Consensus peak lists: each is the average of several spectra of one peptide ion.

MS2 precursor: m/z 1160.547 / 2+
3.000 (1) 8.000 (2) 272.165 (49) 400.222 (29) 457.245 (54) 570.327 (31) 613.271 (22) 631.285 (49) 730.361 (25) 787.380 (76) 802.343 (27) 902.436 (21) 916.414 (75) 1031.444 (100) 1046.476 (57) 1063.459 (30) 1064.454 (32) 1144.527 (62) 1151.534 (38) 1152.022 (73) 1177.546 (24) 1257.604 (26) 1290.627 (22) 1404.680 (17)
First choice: VESSDLGNNFLLDEGC[+57.0215]LGQPR, 99%
Modified residues: carbamidomethylation on C16; Formula: C97H154N28O36S; Monoisotopic mass: 2319.0801 Da; Bond coverage: 12 of 20
Fragment annotation: y2 272.17, y3 400.22, y4 457.25, y5 570.33, b6-H2O 613.27, b6 631.29, y6 730.36, y7 787.38, b8 802.34, y9 1031.44, y19++ 1046.48, b10 1063.46, b10 M+1 1064.45, y10 1144.53, parent-H2O++ 1151.53, parent-NH3++ 1152.02, y11 1257.60

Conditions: The sample was prepared from Zea mays. Fragmentation type: CID.